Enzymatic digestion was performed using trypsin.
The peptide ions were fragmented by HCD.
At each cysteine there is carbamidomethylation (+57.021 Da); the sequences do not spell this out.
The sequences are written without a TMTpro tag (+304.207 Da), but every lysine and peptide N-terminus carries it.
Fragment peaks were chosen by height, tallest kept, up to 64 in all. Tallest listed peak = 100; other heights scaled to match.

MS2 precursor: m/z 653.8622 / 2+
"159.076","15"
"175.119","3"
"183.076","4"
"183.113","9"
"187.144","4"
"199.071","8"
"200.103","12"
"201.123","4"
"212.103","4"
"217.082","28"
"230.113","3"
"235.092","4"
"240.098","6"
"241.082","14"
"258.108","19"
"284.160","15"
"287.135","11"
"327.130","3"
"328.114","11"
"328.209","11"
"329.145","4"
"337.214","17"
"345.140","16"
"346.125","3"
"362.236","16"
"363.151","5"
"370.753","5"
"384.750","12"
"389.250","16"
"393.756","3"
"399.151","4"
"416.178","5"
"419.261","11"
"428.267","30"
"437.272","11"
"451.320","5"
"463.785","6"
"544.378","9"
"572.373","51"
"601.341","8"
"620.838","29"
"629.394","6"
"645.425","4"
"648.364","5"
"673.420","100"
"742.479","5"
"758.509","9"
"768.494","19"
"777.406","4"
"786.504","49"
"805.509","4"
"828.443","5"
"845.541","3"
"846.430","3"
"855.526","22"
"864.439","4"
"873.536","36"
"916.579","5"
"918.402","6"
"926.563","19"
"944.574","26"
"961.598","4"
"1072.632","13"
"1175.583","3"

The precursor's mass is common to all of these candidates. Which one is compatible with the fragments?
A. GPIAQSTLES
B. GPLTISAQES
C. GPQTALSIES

Which one? B, GPLTISAQES. For the b and y ions, the match counts are 4 for A, 9 for B and 3 for C.

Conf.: confident
Peak assignments:
  235.092 y2
  363.151 y3
  362.236 b1
  572.373 b3
  673.420 b4
  786.504 b5
  873.536 b6
  944.574 b7
  1072.632 b8
  217.082 y2-H2O
  345.140 y3-H2O
  346.125 y3-NH3
  416.178 y4-H2O
  768.494 b5-H2O
  855.526 b6-H2O
  926.563 b7-H2O
  544.378 a3
  645.425 a4
  758.509 a5
  845.541 a6
  916.579 a7
  159.076 int SA
  183.113 int IS-H2O
  200.103 int AQ
  201.123 int IS
  230.113 int QE-CO
  240.098 int QE-H2O
  258.108 int QE
  287.135 int SAQ
  329.145 int AQE